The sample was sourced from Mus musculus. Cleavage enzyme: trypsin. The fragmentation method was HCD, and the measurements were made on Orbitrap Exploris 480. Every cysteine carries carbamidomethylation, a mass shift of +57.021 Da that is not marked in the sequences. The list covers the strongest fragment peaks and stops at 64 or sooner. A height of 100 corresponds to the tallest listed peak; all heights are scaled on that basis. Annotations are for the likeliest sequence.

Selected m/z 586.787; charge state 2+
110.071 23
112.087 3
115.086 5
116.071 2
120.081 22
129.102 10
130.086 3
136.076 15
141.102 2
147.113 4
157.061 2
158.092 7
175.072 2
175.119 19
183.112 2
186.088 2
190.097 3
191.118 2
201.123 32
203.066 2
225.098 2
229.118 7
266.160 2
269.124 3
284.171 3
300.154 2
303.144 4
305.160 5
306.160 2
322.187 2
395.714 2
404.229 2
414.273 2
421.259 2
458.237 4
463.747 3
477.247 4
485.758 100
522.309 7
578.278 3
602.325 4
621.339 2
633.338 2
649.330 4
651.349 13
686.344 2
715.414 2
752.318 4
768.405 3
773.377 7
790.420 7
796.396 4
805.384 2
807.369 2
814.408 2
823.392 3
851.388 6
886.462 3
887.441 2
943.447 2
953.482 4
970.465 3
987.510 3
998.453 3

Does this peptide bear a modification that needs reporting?
No modification to report.

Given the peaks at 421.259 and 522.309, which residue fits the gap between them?
The difference is 101.050, which corresponds to threonine (T), residue mass 101.048.

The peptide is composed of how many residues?
9 residues long.

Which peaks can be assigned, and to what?
imm R-NH3 (112.087); imm F (120.081); imm Y (136.076); y1-NH3 (158.092); a2 (175.072); y1 (175.119); internal TV-H2O (183.112); internal TV (201.123); b2 (203.066); y2-NH3 (305.160); y2 (322.187); y6-NH3^2 (395.714); y6^2 (404.229); y3 (421.259); y7-NH3^2 (477.247); y7^2 (485.758); y4 (522.309); prec-NH3^2 (578.278); y5-H2O (633.338); y5 (651.349); b6 (752.318); y6-NH3 (790.420); a7 (823.392); b7 (851.388); y7-NH3 (953.482); a8 (970.465); b8 (998.453)

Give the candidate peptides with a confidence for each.
1. SDYRETVFR	99%

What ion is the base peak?
At m/z 485.758: y7^2, corresponding to the last 7 residues (YRETVFR), charge 2+.

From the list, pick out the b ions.
b2, b6, b7 and b8.

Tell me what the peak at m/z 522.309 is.
Peak at m/z 522.309, assigned y4: the last 4 residues (TVFR), charge 1+.